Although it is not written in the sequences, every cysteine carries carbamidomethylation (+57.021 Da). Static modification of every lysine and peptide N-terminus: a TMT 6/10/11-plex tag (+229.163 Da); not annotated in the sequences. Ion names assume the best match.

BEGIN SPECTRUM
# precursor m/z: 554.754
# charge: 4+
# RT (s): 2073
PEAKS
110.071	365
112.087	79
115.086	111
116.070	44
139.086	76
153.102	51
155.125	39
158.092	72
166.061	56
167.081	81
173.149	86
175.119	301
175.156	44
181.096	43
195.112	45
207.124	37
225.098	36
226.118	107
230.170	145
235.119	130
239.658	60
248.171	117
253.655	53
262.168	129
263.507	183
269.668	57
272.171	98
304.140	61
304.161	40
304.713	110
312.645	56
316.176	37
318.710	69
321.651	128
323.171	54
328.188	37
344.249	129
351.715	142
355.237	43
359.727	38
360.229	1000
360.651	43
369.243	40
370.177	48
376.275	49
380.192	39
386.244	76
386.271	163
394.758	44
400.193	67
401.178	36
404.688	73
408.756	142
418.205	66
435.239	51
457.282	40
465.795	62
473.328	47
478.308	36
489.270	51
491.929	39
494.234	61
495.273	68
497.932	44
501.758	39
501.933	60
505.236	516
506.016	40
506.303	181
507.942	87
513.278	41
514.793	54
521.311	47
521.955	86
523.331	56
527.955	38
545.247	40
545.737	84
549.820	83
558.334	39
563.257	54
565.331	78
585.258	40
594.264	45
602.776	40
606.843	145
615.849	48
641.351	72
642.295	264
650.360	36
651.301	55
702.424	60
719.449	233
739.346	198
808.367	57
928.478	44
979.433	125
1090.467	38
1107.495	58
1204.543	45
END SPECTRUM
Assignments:
| m/z | ion |
|---|---|
| 175.119 | y1+ +R |
| 304.161 | y2+ +E |
| 418.205 | y3+ +N |
| 505.236 | y4+ +S |
| 642.295 | y5+ +H |
| 321.651 | y5++ |
| 739.346 | y6+ +P |
| 370.177 | y6++ |
| 386.271 | b1+ +R |
| 523.331 | b2+ +H |
| 262.168 | b2++ |
| 318.710 | b3++ +L |
| 158.092 | y1-NH3+ |
| 400.193 | y3-H2O+ |
| 401.178 | y3-NH3+ |
| 312.645 | y5-H2O++ |
| 808.367 | y7-H3PO4+ |
| 404.688 | y7-H3PO4++ |
| 979.433 | y9-H3PO4+ |
| 1107.495 | y10-H3PO4+ |
| 1204.543 | y11-H3PO4+ |
| 602.776 | y11-H3PO4++ |
| 651.301 | y12-H3PO4++ |
| 506.303 | b2-NH3+ |
| 253.655 | b2-NH3++ |
| 719.449 | b4-H3PO4+ |
| 360.229 | b4-H3PO4++ |
| 408.756 | b5-H3PO4++ |
| 457.282 | b6-H3PO4++ |
| 521.311 | b7-H3PO4++ |
| 549.820 | b8-H3PO4++ |
| 606.843 | b9-H3PO4++ |
| 195.112 | int PP |
| 207.124 | int PH-CO |
| 225.098 | int HS |
| 226.118 | int PQ |
| 235.119 | int PH |
| 323.171 | int PPQ |
| 380.192 | int PPQG |
| 494.234 | int PPQGN |
| 110.071 | Imm-H |
| 112.087 | Imm-R-NH3 |
| 230.170 | whole tag |
Call: RHLT[Phospho]PPQGNS[Phospho]PHSNER (0.99)
PTMs: phosphorylation on T4 and phosphorylation on S10
Theoretical neutral mass: 2214.9888 Da
Explained intensity: 62%
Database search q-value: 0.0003
Protein match: Protein Shroom3 (SHROOM3, Q8TF72)
Position in protein: 573-588
Measured neutral mass: 2214.987 Da

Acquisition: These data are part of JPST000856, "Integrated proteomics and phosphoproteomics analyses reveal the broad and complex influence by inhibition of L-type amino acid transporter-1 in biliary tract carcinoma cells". The analysed material came from Homo sapiens. Sample details: strain: HuCCT1; material: biliary tract cancer cells; extract: IMAC phosphopeptide enrichment. Digestion was done with trypsin. Measurements were performed with Q Exactive as the instrument.